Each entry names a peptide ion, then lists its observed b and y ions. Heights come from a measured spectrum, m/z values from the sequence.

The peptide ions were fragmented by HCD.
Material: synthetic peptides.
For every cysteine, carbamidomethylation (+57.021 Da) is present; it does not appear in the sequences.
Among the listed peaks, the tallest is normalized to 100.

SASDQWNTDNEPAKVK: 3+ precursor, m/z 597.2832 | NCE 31
147.113 = 21 (y1)
159.076 = 84 (b2)
246.108 = 12 (b3)
246.181 = 28 (y2)
271.687 = 14 (y5(2+))
361.135 = 7 (b4)
374.276 = 10 (y3)
393.229 = 2 (y7(2+))
445.313 = 7 (y4)
450.743 = 3 (y8(2+))
489.194 = 10 (b5)
501.267 = 9 (y9(2+))
542.366 = 100 (y5)
558.288 = 21 (y10(2+))
651.328 = 40 (y11(2+))
671.409 = 12 (y6)
675.273 = 5 (b6)
715.357 = 14 (y12(2+))
772.871 = 21 (y13(2+))
785.452 = 34 (y7)
816.387 = 88 (y14(2+))
851.905 = 9 (y15(2+))
900.479 = 29 (y8)
1001.526 = 38 (y9)
1115.569 = 41 (y10)
1301.648 = 14 (y11)

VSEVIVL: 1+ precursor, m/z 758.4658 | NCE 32
187.108 = 9 (b2)
231.170 = 7 (y2)
316.150 = 100 (b3)
415.219 = 81 (b4)
528.303 = 32 (b5)
627.371 = 5 (b6)

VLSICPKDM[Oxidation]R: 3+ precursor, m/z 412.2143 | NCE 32
175.119 = 40 (y1)
213.160 = 21 (b2)
283.142 = 4 (y4(2+))
322.154 = 43 (y2)
331.668 = 19 (y5(2+))
411.683 = 61 (y6(2+))
437.181 = 11 (y3)
468.225 = 8 (y7(2+))
511.742 = 49 (y8(2+))
565.276 = 14 (y4)
568.284 = 27 (y9(2+))
662.329 = 100 (y5)
822.360 = 36 (y6)
935.444 = 6 (y7)

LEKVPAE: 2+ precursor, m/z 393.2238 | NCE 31
148.060 = 30 (y1)
219.098 = 10 (y2)
243.134 = 10 (b2)
284.179 = 2 (b5(2+))
316.150 = 100 (y3)
371.229 = 6 (b3)
415.219 = 9 (y4)
470.297 = 26 (b4)
543.314 = 15 (y5)
567.350 = 2 (b5)
638.387 = 2 (b6)
672.356 = 10 (y6)

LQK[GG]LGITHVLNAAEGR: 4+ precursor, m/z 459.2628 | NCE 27
175.119 = 9 (y1)
216.614 = 6 (y4(2+))
232.140 = 32 (y2)
242.150 = 18 (b2)
309.154 = 8 (y6(2+))
361.183 = 100 (y3)
432.220 = 35 (y4)
444.598 = 4 (b11(3+))
484.288 = 8 (b3)
503.257 = 8 (y5)
534.283 = 9 (y10(2+))
552.830 = 13 (b9(2+))
574.320 = 8 (y15(3+))
590.825 = 4 (y11(2+))
597.372 = 5 (b4)
609.372 = 15 (b10(2+))
617.300 = 7 (y6)
619.336 = 20 (y12(2+))
666.393 = 51 (b11(2+))
675.878 = 4 (y13(2+))
701.912 = 33 (b12(2+))
730.384 = 9 (y7)

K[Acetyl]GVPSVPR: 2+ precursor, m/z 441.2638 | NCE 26
228.134 = 26 (b2)
272.172 = 6 (y2)
278.166 = 6 (y5(2+))
327.203 = 49 (b3)
458.272 = 4 (y4)
555.325 = 100 (y5)
610.356 = 1 (b6)
654.393 = 9 (y6)
711.415 = 13 (y7)

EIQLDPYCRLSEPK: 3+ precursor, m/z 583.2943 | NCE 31
147.113 = 3 (y1)
243.134 = 4 (b2)
244.166 = 30 (y2)
371.193 = 3 (b3)
445.232 = 1 (y7(2+))
460.240 = 2 (y4)
526.763 = 3 (y8(2+))
575.290 = 100 (y9(2+))
632.803 = 30 (y10(2+))
689.345 = 30 (y11(2+))
753.375 = 23 (y12(2+))
889.456 = 2 (y7)
1052.519 = 2 (y8)
1149.572 = 7 (y9)
1264.599 = 2 (y10)

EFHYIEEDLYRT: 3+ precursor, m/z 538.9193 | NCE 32
120.066 = 3 (y1)
220.119 = 2 (y3(2+))
276.167 = 23 (y2)
276.661 = 8 (y4(2+))
414.177 = 34 (b3)
439.230 = 100 (y3)
552.314 = 38 (y4)
577.241 = 20 (b4)
667.341 = 34 (y5)
690.325 = 10 (b5)
796.384 = 15 (y6)
819.367 = 7 (b6)
925.426 = 4 (y7)
948.410 = 2 (b7)
1063.437 = 5 (b8)

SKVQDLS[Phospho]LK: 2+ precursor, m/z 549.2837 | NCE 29
147.113 = 51 (y1)
216.134 = 100 (b2)
260.197 = 26 (y2)
315.203 = 39 (b3)
540.279 = 9 (y4)
558.288 = 19 (b5)
655.306 = 10 (y5)
783.365 = 10 (y6)
882.433 = 50 (y7)

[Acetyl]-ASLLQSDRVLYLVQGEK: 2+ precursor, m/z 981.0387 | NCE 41
147.113 = 75 (y1)
201.087 = 38 (b2)
276.155 = 17 (y2)
314.171 = 100 (b3)
333.177 = 80 (y3)
427.255 = 50 (b4)
457.241 = 12 (b8(2+))
461.235 = 26 (y4)
506.775 = 1 (b9(2+))
555.314 = 8 (b5)
560.304 = 21 (y5)
602.856 = 2 (y10(2+))
642.346 = 7 (b6)
673.388 = 8 (y6)
836.451 = 6 (y7)
913.474 = 36 (b8)
1012.542 = 29 (b9)
1125.626 = 45 (b10)
1204.705 = 5 (y10)
1288.690 = 47 (b11)
1401.774 = 26 (b12)
1406.764 = 7 (y12)
1500.842 = 10 (b13)
1534.822 = 3 (y13)
1628.901 = 3 (b14)
1647.906 = 3 (y14)